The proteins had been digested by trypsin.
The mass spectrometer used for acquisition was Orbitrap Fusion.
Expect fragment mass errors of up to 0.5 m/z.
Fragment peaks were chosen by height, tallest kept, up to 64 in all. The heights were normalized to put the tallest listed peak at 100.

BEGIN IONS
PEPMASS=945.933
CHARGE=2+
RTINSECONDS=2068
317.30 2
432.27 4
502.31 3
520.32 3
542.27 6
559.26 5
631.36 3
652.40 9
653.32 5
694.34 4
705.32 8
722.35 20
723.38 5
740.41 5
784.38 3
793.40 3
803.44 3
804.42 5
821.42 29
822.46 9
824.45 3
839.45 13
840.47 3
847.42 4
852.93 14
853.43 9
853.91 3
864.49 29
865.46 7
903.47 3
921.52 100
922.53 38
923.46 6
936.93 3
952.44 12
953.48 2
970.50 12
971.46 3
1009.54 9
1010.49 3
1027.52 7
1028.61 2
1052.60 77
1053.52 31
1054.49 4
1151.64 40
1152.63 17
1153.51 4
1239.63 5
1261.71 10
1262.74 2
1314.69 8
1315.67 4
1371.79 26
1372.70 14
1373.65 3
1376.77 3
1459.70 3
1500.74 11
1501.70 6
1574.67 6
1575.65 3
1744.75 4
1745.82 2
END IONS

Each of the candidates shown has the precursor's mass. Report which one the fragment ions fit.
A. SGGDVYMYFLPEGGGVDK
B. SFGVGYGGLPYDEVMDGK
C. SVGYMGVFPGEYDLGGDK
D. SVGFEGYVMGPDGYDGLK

D, peptide SVGFEGYVMGPDGYDGLK.

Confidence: near certain
Fragment assignments: 317.30 -> y3, 432.27 -> y4, 502.31 -> b5-18, 520.32 -> b5, 559.26 -> b6-18, 652.40 -> y6, 722.35 -> b7-18, 740.41 -> b7, 821.42 -> b8-18, 822.46 -> b8-18 13C, 824.45 -> y15(2+), 839.45 -> b8, 840.47 -> b8 13C, 847.42 -> y8-17, 852.93 -> y16(2+), 864.49 -> y8, 865.46 -> y8 13C, 903.47 -> y9-18, 921.52 -> y9, 922.53 -> y9 13C, 936.93 -> prec-18(2+), 952.44 -> b9-18, 953.48 -> b9-18 13C, 970.50 -> b9, 971.46 -> b9 13C, 1009.54 -> b10-18, 1010.49 -> b10-18 13C, 1027.52 -> b10, 1028.61 -> b10 13C, 1052.60 -> y10, 1053.52 -> y10 13C, 1151.64 -> y11, 1152.63 -> y11 13C, 1239.63 -> b12, 1314.69 -> y12, 1315.67 -> y12 13C, 1371.79 -> y13, 1372.70 -> y13 13C, 1459.70 -> b14, 1500.74 -> y14, 1501.70 -> y14 13C, 1574.67 -> b15, 1575.65 -> b15 13C, 1744.75 -> b17, 1745.82 -> b17 13C